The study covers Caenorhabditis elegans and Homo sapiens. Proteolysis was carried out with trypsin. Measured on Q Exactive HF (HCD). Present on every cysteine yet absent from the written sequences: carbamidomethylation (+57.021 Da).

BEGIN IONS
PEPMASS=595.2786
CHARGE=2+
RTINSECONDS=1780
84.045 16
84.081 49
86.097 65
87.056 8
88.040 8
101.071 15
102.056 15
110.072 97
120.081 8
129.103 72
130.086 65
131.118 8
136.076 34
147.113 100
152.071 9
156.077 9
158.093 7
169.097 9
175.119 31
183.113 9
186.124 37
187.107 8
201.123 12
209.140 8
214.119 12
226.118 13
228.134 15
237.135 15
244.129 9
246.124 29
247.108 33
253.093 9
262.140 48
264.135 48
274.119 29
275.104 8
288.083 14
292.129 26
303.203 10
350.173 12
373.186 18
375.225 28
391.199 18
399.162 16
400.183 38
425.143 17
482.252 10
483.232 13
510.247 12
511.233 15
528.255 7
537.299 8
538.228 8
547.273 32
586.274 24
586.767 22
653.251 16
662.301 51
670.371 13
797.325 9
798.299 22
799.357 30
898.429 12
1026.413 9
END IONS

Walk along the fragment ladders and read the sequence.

Taking the precursor at m/z 595.2786 with its charge of 2+, we get a neutral mass of 1188.543 Da.

y series read C-terminus first; origin at water plus a proton (19.018):
y1 147.113: +128.095 = K
y2 262.140: +115.027 = D
y3 375.225: +113.085 = L/I
y5 547.273: +172.048 = a gap consistent with D + G
y6 662.301: +115.028 = possibly D
y7 799.357: +137.056 = H
y8 898.429: +99.072 = V
Remainder from the last y ion to MH+: 291.12 = a gap consistent with Q + Y

Series: b; read from: N-terminus; start: a proton (1.007):
b2 292.129: +291.122 = a gap consistent with Q + Y
b3 391.199: +99.070 = V
b4 528.255: +137.056 = H

Together the steps give <291.122>VH<115.028><172.048>LDK, with each open stretch written as its mass. L = Leu or Ile.

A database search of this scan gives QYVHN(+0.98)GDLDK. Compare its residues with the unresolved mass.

- QY: calculated 291.122, observed 291.122
- N(+0.98): calculated 115.027, observed 115.028
- GD: calculated 172.048, observed 172.048
Its calculated mass is 1188.541 Da, and the precursor gives 1188.543.

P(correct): 0.99
Peak annotations:
- immonium Q-NH3, 84.05
- immonium K-NH3, 84.08
- immonium L/I, 86.10
- immonium D, 88.04
- a(1), 101.07
- immonium H, 110.07
- y(1)-H2O, 129.10
- y(1)-NH3, 130.09
- immonium Y, 136.08
- y(1), 147.11
- int VH-CO, 209.14
- int VH, 237.14
- y(2)-H2O, 244.13
- int HN(+0.98), 253.09
- y(2), 262.14
- a(2), 264.14
- b(2)-H2O, 274.12
- b(2)-NH3, 275.10
- int N(+0.98)GD, 288.08
- b(2), 292.13
- b(3)-H2O, 373.19
- y(3), 375.23
- b(3), 391.20
- b(7)-H2O^2, 399.16
- y(7)^2, 400.18
- int HN(+0.98)GD, 425.14
- b(4)-H2O, 510.25
- b(4)-NH3, 511.23
- b(4), 528.26
- y(5), 547.27
- precursor-H2O^2, 586.27
- precursor-NH3^2, 586.77
- y(6), 662.30
- b(7)-H2O, 797.33
- b(7)-NH3, 798.30
- y(7), 799.36
- y(8), 898.43
- b(9)-NH3, 1026.41